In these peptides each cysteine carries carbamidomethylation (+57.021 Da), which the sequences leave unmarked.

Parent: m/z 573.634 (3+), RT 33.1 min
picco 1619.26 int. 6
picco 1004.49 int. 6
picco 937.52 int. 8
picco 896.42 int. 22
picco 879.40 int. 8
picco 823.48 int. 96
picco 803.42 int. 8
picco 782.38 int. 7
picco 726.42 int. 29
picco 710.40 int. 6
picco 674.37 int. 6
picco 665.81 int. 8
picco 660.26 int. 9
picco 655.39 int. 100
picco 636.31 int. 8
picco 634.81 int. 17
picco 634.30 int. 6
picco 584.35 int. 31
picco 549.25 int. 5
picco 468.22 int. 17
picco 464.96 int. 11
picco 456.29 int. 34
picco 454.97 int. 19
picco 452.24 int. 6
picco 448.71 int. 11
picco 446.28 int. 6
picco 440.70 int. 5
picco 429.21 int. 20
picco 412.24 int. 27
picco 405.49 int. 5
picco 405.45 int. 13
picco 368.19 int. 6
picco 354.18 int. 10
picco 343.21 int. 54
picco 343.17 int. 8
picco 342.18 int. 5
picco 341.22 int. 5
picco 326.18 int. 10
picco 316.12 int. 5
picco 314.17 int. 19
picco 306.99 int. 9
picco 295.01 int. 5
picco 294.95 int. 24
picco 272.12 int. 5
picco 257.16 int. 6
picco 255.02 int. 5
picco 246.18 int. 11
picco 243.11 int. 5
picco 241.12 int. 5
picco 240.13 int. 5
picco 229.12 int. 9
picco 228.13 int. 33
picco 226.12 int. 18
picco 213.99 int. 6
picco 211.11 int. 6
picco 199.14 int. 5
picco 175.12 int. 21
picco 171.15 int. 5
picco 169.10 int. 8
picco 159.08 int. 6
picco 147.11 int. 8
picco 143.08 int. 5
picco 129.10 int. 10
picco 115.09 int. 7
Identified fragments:
175.12,y1 +R
343.21,y3 +PA
456.29,y4 +I
584.35,y5 +Q
655.39,y6 +A
726.42,y7 +A
823.48,y8 +P
412.24,y8^2
937.52,y9 +N
228.13,b2 +LN
342.18,b3 +N
429.21,b4 +S
782.38,b7 +PQQ
896.42,b8 +N
326.18,y3-NH3
211.11,b2-NH3
636.31,b6-H2O
879.40,b8-NH3
115.09,int. AA-CO
143.08,int. AA
169.10,int. PA
226.12,int. PQ
240.13,int. PAA
243.11,int. QN
316.12,int. NNS
354.18,int. PQQ
368.19,int. PAAQ
Ranking:
1. LNNSPQQNPAAQIPAR (confidence 99%)
Mods: none
Elemental formula: C72H119N25O24
Calculated mass: 1717.8860 Da
Cleavages seen: 11 of 15
Organism: Homo sapiens
Measured neutral mass: 1717.880 Da
Order not fixed by the main ion series: L1-N2, P5-Q7, P14-A15

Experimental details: The sample was obtained from Homo sapiens. How were the ions fragmented? By HCD.